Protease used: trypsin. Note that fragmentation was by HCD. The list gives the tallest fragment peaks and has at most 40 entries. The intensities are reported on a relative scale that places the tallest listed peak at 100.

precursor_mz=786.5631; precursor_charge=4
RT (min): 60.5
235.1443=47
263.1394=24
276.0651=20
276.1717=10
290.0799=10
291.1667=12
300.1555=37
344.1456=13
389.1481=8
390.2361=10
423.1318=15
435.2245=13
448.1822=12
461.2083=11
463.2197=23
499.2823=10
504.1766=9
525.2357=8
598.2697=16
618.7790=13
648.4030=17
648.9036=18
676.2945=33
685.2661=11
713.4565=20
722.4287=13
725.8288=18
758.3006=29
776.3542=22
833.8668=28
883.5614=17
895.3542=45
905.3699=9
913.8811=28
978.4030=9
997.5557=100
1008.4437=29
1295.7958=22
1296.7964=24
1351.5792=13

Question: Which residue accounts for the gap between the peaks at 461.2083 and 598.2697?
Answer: Difference 137.0614, in line with histidine (H) (residue mass 137.0589).

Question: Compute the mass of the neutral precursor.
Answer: Result 3142.223 Da; calc: (m/z − 1.00728) × 4.

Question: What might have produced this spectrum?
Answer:
- YVFDC(cam)LDDC(cam)EC(cam)DTVDEVIHC(cam)HNGDR (99%)

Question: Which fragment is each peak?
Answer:
mz,ion
235.1443,a2+
263.1394,b2+
276.0651,internal-DC(cam)
290.0799,internal-C(cam)E
344.1456,internal-LDD
389.1481,internal-DC(cam)L
423.1318,internal-FDC(cam)
448.1822,y7++
461.2083,y4+
504.1766,internal-DC(cam)LD
525.2357,b4+
598.2697,y5+
618.7790,y10++
676.2945,y11++
685.2661,b5+
725.8288,y12++
758.3006,y6+
776.3542,y13++
833.8668,y14++
895.3542,y7+
905.3699,y15-NH3++
913.8811,y15++
978.4030,y16++
1008.4437,y8+
1351.5792,y11+

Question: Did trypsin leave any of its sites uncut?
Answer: There are none.

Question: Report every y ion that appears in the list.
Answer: y4, y5, y6, y7, y8, y10, y11, y12, y13, y14, y15 and y16.